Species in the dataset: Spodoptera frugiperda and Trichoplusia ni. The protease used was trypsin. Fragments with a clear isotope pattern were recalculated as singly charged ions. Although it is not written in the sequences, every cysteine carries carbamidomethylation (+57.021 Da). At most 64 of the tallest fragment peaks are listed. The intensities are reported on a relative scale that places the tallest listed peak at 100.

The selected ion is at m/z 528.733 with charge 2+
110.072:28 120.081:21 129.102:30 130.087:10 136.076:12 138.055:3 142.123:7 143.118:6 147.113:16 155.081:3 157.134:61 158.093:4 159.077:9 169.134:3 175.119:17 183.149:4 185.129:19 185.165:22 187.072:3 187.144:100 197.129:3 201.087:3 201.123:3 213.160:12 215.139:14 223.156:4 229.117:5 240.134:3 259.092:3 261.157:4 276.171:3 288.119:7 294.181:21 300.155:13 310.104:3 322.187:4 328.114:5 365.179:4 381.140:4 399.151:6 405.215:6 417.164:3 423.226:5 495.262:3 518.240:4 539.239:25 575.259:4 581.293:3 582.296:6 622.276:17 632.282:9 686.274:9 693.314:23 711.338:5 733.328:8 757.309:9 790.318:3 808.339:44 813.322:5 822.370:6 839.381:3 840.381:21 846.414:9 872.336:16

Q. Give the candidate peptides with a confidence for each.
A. {"ALDAM[Oxidation]GCFR": 0.99}

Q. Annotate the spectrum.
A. [(120.081, "immonium F"), (157.134, "a2+"), (158.093, "y1-NH3+"), (175.119, "y1+"), (185.129, "b2+"), (300.155, "b3+"), (322.187, "y2+"), (539.239, "y4+"), (622.276, "y5-CH4SO+"), (686.274, "y5+"), (693.314, "y6-CH4SO+"), (757.309, "y6+"), (808.339, "y7-CH4SO+"), (872.336, "y7+")]

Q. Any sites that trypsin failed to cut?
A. Missed cleavages: none.

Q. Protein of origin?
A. 5E5 antigen isoform X1 (LOC118280438, A0A9R0E2V6, Spodoptera frugiperda), residues 101 to 109; it is shared, with other genes numbering 1.

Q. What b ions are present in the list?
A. b2 and b3.

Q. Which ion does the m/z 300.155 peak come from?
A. Peak at m/z 300.155, assigned b3+: the first 3 residues (ALD), charge 1+.